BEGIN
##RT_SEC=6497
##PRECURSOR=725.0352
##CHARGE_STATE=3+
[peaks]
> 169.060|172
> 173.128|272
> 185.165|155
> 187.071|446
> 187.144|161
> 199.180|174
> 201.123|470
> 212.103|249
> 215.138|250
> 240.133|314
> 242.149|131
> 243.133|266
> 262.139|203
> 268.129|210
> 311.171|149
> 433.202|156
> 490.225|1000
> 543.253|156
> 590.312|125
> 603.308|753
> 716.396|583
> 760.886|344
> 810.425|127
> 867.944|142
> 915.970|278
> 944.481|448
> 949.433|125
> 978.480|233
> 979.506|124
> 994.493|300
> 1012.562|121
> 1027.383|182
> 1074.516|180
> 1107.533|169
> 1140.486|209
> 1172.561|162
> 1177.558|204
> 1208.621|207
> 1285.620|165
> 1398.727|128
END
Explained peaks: 169.060 [b2-H2O]; 187.071 [b2]; 212.103 [int(PN)]; 262.139 [y2]; 268.129 [b3-H2O]; 311.171 [int(PNV)]; 433.202 [y4]; 490.225 [y5]; 603.308 [y6]; 716.396 [y7]; 760.886 [y14(2+)]; 810.425 [y15(2+)]; 915.970 [y17(2+)]; 944.481 [y18(2+)]; 1177.558 [b12-H2O]
Rank 1: EGVGPNVGDRVDYVIIGGNDK
Match probability: 99%
Calculated mass: 2172.0811 Da; Precursor error: +1.2 ppm; Bonds covered: 10 of 20; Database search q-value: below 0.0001; Protein: DNA polymerase delta catalytic subunit (POL3, P15436); Location: 914-934; Species: Saccharomyces cerevisiae; Measured neutral mass: 2172.084 Da; Order not shown by the fragments: E1-G2, P5-N6, G8-V14, G18-N19, D20-K21

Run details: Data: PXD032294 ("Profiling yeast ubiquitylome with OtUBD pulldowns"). The sample was taken from Saccharomyces cerevisiae. Conditions of this sample: material: whole cell lysate, affinity pulldown eluate; medium: YPD; time: mid-exponential phase. Enzyme used for proteolysis: trypsin. Data acquired on Q Exactive.